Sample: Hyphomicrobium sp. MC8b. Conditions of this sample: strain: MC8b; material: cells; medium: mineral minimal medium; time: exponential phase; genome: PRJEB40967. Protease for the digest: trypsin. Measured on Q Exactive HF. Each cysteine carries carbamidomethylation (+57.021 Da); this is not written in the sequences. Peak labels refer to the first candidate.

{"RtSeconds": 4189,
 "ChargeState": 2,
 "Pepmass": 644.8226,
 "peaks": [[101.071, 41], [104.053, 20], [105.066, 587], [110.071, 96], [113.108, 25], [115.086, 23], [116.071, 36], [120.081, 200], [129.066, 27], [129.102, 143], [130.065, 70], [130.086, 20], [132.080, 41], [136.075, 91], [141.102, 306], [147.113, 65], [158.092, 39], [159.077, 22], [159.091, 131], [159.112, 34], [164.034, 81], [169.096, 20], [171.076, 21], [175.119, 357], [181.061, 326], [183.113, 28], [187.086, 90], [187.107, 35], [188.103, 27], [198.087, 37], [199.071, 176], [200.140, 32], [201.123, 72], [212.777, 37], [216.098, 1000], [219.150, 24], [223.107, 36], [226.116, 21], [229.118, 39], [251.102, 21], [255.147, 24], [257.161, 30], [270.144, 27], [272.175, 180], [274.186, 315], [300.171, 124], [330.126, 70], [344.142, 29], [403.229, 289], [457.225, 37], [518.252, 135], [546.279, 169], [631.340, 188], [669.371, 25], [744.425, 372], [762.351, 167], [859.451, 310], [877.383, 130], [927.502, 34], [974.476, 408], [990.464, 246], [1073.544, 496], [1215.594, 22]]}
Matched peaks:
175.12	y1
274.19	y2
403.23	y3
518.25	y4
631.34	y5
744.43	y6
859.45	y7
974.48	y8
1073.54	y9
216.10	b2
158.09	y1-17
257.16	y2-17
198.09	b2-18
199.07	b2-17
188.10	a2
201.12	int DL-28
229.12	int DL
330.13	int VDD
344.14	int DDL
457.23	int DDLL
101.07	Imm-Q
Putative peptide: SQVDDLLDEVR
Confidence in the match: 0.99
Precursor error: -0.0 ppm
Intensity explained: 54%
Bonds covered: 9 of 10
From protein: UvrABC system protein B (uvrB, A0A1I7MZA0)
Protein positions: 534-544
Observed mass: 1287.631 Da
Stretches of unproven order: S1-Q2